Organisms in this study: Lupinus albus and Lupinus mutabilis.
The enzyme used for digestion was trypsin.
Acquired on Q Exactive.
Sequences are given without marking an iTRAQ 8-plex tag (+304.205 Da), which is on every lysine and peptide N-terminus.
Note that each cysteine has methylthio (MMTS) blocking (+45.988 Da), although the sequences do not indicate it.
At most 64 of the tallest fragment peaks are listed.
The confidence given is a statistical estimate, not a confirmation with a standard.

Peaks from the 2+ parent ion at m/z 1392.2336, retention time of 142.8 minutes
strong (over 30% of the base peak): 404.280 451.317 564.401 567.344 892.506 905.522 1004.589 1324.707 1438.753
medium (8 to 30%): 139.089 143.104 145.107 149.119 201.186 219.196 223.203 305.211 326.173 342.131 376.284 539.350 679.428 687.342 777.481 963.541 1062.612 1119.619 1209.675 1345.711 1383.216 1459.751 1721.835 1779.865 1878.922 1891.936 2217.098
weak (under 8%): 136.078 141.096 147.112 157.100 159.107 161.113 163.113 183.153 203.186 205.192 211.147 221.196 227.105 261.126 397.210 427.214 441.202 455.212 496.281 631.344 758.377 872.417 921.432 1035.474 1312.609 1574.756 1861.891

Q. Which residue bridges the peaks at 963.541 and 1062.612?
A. The match is valine (V): gap 99.071, residue mass 99.068.

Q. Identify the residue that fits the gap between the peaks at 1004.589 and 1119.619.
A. The gap comes to 115.030. The residue that fits is aspartate (D), residue mass 115.027.

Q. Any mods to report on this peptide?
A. No, there is none to report.

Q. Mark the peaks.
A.
  305.211 intact tag
  326.173 PLD internal
  342.131 PED internal
  376.284 a1
  397.210 PLDA internal
  404.280 b1
  451.317 y1
  455.212 PEDI internal
  539.350 a2
  564.401 y2
  567.344 b2
  679.428 y3
  777.481 b4
  892.506 b5
  905.522 y5
  963.541 b6
  1004.589 y6
  1062.612 b7
  1119.619 y7
  1209.675 b8
  1324.707 b9
  1345.711 y9
  1383.216 precursor-H2O²⁺
  1438.753 b10
  1459.751 y10
  1721.835 y12
  1779.865 b13
  1878.922 b14
  1891.936 y14
  2217.098 y17

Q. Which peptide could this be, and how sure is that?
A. VYPLDAVFDNPEDVPEDIK
How sure: 99%

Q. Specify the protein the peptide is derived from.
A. Enoyl-[acyl-carrier-protein] reductase [NADH], chloroplastic (Lalb_Chr03g0024781, A0A6A5PJT6, Lupinus albus), residues 159 to 177.

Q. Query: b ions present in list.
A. b1, b2, b4, b5, b6, b7, b8, b9, b10, b13 and b14.

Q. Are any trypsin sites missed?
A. No, none.

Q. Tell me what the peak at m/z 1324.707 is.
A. For m/z 1324.707, the assignment is b9: the first 9 residues (VYPLDAVFD), charge 1+.